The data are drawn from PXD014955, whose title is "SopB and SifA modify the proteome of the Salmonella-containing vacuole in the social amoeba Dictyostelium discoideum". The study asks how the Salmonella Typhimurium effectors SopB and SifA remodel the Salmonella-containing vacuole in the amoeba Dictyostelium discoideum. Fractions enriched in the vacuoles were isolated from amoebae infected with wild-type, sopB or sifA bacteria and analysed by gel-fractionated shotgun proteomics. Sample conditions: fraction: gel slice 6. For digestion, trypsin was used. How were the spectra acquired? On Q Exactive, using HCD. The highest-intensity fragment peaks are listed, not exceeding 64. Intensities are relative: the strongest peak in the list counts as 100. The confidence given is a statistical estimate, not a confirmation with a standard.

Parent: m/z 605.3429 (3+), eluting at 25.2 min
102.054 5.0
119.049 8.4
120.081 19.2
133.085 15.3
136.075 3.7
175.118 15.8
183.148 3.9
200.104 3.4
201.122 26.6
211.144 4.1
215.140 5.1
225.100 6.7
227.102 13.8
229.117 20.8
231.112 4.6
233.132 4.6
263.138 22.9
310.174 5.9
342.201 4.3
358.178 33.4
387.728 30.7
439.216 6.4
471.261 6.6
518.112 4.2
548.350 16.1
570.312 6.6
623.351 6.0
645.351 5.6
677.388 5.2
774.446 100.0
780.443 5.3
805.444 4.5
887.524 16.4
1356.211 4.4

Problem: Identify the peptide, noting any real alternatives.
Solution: EVVELPLM[Oxidation]IPELFIR - confident

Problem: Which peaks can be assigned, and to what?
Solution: 175.118 is y1 | 548.350 is y4 | 677.388 is y5 | 774.446 is y6 | 387.728 is y6(2+) | 887.524 is y7 | 229.117 is b2 | 570.312 is b5 | 780.443 is b7 | 310.174 is b3-H2O | 439.216 is b4-H2O | 102.054 is a1 | 201.122 is a2 | 183.148 is internal LP-CO | 211.144 is internal LP | 227.102 is internal PE | 342.201 is internal VEL | 358.178 is internal PLM[Oxidation] | 471.261 is internal LPLM[Oxidation] | 120.081 is imm(F)

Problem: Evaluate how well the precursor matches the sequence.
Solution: The calculated m/z comes out at 605.3426, for an error of +0.5 ppm.

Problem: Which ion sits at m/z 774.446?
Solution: mz=774.446; ion=y6; description=the last 6 residues (PELFIR), charge 1+